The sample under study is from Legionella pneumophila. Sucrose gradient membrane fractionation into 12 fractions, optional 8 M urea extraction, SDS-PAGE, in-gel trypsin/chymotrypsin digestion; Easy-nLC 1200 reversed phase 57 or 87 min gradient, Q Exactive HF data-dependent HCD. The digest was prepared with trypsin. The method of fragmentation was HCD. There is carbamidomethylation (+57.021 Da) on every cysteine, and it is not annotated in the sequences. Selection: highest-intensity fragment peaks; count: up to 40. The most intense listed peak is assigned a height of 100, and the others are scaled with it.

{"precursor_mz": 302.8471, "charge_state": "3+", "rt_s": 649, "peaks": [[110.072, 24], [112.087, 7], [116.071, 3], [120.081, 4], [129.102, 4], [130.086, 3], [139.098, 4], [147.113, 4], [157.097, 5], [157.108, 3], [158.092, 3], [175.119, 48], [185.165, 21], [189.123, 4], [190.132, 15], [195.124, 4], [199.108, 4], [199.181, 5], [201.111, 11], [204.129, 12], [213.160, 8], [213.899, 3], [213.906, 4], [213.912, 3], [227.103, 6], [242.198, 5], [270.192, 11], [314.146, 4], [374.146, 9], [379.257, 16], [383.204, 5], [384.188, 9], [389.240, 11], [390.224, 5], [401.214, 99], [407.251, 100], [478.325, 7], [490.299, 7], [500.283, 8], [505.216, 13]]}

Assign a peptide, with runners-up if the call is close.
RLHVPER
Posterior probability: 90%
Other candidates: none

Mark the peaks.
110.072 (imm(H)) | 112.087 (imm(R-NH3)) | 157.108 (y1-H2O) | 158.092 (y1-NH3) | 175.119 (y1) | 195.124 (b3-H2O^2+) | 199.108 (int(PE-CO)) | 201.111 (y3^2+) | 204.129 (b3^2+) | 227.103 (int(PE)) | 242.198 (a2) | 270.192 (b2) | 379.257 (a3) | 383.204 (y3-H2O) | 384.188 (y3-NH3) | 389.240 (b3-H2O) | 390.224 (b3-NH3) | 401.214 (y3) | 407.251 (b3) | 500.283 (y4)

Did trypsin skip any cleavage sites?
The sequence shows 1: after R1.

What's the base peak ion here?
m/z 407.251 is due to b3, that is, the first 3 residues (RLH), charge 1+.

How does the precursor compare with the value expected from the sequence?
Against the calculated m/z of 302.8471, the error is -0.1 ppm.